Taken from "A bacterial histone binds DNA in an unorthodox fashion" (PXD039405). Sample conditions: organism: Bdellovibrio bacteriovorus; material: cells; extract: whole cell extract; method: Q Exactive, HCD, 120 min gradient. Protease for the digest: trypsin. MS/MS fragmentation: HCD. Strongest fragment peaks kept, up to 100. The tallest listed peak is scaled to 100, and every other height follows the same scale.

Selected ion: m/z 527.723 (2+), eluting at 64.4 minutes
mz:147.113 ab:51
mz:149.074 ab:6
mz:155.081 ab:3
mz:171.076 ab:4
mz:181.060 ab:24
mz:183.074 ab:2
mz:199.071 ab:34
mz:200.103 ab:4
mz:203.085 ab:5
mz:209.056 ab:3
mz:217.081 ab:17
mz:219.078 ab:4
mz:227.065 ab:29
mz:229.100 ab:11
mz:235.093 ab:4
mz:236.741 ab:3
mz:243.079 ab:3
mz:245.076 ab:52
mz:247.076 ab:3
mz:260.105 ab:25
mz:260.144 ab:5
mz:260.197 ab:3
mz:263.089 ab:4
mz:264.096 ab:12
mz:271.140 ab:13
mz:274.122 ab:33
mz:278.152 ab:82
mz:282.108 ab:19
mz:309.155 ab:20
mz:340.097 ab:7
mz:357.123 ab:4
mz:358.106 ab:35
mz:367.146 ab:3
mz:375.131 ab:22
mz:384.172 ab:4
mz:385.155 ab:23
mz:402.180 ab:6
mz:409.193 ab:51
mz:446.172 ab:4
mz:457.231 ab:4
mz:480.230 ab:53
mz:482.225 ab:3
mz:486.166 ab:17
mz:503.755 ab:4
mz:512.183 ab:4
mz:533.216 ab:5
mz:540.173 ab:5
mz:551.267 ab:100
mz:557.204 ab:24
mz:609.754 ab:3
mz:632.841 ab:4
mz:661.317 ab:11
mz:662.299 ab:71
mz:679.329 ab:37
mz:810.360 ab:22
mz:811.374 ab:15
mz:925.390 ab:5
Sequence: EDMQAAMMK 99%
Modified residues: none
Share of listed intensity explained: 76%
Cleavages seen: 8 of 8
Precursor neutral mass: 1053.431 Da
Residues whose order the peaks leave open: none
What each peak is:
* 147.113 = y1
* 278.152 = y2
* 409.193 = y3
* 480.230 = y4
* 551.267 = y5
* 679.329 = y6
* 810.360 = y7
* 925.390 = y8
* 245.076 = b2
* 260.144 = y2-H2O
* 662.299 = y6-NH3
* 227.065 = b2-H2O
* 358.106 = b3-H2O
* 486.166 = b4-H2O
* 557.204 = b5-H2O
* 217.081 = a2
* 200.103 = internal QA
* 203.085 = internal AM
* 219.078 = internal DM-CO
* 235.093 = internal MM-CO
* 247.076 = internal DM
* 260.105 = internal MQ
* 263.089 = internal MM
* 271.140 = internal QAA
* 274.122 = internal AAM
* 375.131 = internal DMQ
* 402.180 = internal MQAA
* 446.172 = internal DMQA